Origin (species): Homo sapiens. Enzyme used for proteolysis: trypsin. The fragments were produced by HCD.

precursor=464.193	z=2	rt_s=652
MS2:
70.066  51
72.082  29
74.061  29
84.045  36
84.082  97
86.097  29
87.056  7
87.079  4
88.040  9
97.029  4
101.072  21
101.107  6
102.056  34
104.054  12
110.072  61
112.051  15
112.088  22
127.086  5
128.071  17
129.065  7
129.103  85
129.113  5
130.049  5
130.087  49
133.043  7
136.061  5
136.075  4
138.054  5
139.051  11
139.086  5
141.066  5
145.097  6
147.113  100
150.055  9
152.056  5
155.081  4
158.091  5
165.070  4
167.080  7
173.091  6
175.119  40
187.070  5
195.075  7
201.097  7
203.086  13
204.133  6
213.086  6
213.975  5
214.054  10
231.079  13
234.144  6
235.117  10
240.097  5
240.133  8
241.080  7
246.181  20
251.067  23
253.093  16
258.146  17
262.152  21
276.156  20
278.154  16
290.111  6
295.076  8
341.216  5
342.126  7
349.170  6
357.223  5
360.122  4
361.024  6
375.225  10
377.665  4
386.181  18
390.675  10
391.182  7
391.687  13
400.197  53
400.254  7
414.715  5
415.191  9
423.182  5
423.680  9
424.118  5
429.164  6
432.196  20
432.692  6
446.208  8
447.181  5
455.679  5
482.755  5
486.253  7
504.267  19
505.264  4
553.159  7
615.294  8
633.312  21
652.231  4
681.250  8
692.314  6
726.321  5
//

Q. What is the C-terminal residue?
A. Lysine, symbol K.

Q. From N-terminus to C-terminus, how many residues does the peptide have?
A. A total of 7 residues.

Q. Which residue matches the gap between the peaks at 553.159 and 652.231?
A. The match is valine (V): gap 99.072, residue mass 99.068.

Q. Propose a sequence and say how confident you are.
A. {"M[+15.9949]M[+15.9949]EEVEK": "almost certain"}

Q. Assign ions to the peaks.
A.
147.11,y1
276.16,y2
375.23,y3
504.27,y4
633.31,y5
390.68,y6^2+
295.08,b2
424.12,b3
553.16,b4
652.23,b5
129.10,y1-H2O
130.09,y1-NH3
258.15,y2-H2O
486.25,y4-H2O
615.29,y5-H2O
231.08,b2-CH4SO
360.12,b3-CH4SO
432.20,parent-CH4SO^2+
455.68,parent-NH3^2+
72.08,Imm-V
84.05,Imm-E-H2O
84.08,Imm-K-NH3
101.11,Imm-K
102.06,Imm-E
104.05,Imm-M

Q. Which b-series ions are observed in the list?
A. b2, b3, b4 and b5.

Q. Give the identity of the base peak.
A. m/z: 147.113 | Ion: y1 | Description: the last residue (K), charge 1+